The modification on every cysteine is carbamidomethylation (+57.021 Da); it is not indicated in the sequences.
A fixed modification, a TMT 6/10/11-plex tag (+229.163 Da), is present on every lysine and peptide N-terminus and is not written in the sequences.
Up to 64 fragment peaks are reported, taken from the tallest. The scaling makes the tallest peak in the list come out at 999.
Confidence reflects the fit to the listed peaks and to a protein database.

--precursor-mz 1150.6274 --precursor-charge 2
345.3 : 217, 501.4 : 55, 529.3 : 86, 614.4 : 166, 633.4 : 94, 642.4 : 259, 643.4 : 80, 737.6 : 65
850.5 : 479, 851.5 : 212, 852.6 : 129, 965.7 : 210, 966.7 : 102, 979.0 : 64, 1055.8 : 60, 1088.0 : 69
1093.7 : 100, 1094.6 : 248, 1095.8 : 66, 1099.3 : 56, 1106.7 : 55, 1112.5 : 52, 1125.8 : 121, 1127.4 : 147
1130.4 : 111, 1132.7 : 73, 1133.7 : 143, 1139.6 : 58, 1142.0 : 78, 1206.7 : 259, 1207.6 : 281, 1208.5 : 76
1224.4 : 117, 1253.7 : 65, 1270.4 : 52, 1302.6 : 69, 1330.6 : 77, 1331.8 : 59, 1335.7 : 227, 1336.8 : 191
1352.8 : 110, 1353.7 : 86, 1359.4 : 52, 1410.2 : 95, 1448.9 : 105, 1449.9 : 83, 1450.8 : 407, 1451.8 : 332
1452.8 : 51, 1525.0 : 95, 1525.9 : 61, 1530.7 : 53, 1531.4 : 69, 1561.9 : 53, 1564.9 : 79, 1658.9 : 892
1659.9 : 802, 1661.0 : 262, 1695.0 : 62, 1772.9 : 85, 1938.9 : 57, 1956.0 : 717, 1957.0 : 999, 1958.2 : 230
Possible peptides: {"DPSLPLLELQDIMTSVSGR": "99%"}
Share of listed intensity explained: 73%
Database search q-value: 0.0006
Taxon: Mus musculus
Peak labels: b1 = 345.3, a3 = 501.4, b3 = 529.3, a4 = 614.4, b4 = 642.4, b4+i = 643.4, y7 = 737.6, y8 = 850.5, y8+i = 851.5, b6 = 852.6, b7 = 965.7, b7+i = 966.7, y10 = 1093.7, b8 = 1094.6, b8+i = 1095.8, y11 = 1206.7, b9 = 1207.6, b9+i = 1208.5, y12 = 1335.7, y12+i = 1336.8, y13 = 1448.9, y13+i = 1449.9, b11 = 1450.8, b11+i = 1451.8, y14 = 1561.9, y15 = 1658.9, y15+i = 1659.9, b13 = 1695.0, y18 = 1956.0, y18+i = 1957.0

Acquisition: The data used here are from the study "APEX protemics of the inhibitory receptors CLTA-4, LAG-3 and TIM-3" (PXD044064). Origin (species): Mus musculus. Conditions of this sample: strain: CL4 TCR transgenic BALB/c; material: CD8+ cytotoxic T cells; medium: IL-2 medium; extract: streptavidin pull-down of APEX2 biotinylated proteins. Digestion protease: trypsin. These are CID spectra acquired on Orbitrap Fusion. Fragment tolerance: 0.5 m/z.